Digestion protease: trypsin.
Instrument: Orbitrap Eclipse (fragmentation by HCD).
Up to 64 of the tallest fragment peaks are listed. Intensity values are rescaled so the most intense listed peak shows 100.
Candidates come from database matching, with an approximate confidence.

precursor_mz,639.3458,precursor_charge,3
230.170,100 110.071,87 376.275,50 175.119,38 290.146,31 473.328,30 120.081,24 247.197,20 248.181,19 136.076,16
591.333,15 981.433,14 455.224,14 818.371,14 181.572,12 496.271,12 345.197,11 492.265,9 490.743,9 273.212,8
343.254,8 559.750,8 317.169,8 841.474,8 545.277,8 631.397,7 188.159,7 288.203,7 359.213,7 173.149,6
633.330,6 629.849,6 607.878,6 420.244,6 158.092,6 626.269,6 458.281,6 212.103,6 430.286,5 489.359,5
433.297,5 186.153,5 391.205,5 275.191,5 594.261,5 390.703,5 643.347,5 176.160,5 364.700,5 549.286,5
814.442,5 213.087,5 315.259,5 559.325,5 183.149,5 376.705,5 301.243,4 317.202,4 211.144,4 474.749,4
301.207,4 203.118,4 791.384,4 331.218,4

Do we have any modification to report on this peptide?
Yes, the following: a TMT 6/10/11-plex tag on the N-terminus and a TMT 6/10/11-plex tag on K14.

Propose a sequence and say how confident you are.
(+229.16)-DFVHLGASPDTNGK(+229.16)
ID confidence: 0.98

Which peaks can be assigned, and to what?
376.28 y(1) | 433.30 y(2) | 345.20 b(1) | 492.27 b(2) | 591.33 b(3) | 364.70 b(4)++ | 841.47 b(5) | 317.20 a(1) | 110.07 immonium H | 120.08 immonium F | 230.17 whole tag

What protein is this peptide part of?
Interferon regulatory factor 3 (Irf3, P70671), residues 116 to 129.

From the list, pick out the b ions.
b1, b2, b3, b4 and b5.

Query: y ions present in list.
y1 and y2.

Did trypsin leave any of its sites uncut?
No, none.